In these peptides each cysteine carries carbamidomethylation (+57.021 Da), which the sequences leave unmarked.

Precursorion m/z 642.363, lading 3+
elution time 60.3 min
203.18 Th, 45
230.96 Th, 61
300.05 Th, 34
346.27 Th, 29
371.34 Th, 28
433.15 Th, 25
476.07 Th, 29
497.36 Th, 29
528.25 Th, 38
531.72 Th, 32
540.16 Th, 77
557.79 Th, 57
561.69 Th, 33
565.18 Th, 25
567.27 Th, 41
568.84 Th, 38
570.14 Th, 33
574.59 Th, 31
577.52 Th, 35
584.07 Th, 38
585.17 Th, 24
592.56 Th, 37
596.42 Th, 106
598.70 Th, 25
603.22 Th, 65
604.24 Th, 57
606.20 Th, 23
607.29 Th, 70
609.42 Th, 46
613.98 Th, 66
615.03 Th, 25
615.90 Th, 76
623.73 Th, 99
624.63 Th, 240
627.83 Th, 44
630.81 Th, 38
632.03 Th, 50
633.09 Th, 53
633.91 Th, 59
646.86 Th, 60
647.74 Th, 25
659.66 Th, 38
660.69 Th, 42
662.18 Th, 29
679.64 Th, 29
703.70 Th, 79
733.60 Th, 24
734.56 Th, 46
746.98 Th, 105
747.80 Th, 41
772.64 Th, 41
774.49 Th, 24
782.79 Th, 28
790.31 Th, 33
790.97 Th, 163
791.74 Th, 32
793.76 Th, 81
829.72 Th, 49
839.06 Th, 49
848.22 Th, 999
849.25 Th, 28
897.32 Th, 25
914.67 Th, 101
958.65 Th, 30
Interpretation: TEDSSLTLERPPVVIIR (prob. 0.99)
Modified residues: none | Theoretical neutral mass: 1924.0629 Da | Intensity explained: 37% | Bond coverage: 5 of 16 | Measured neutral mass: 1924.067 Da
Ion assignments: [(203.18, "a2"), (346.27, "b3"), (433.15, "b4"), (596.42, "y10 2+"), (746.98, "y13 2+"), (790.97, "y14 2+"), (793.76, "y7"), (848.22, "y15 2+")]

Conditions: Proteins were digested with trypsin. The instrument was LTQ Orbitrap Elite. Fragment tolerance: 0.5 m/z.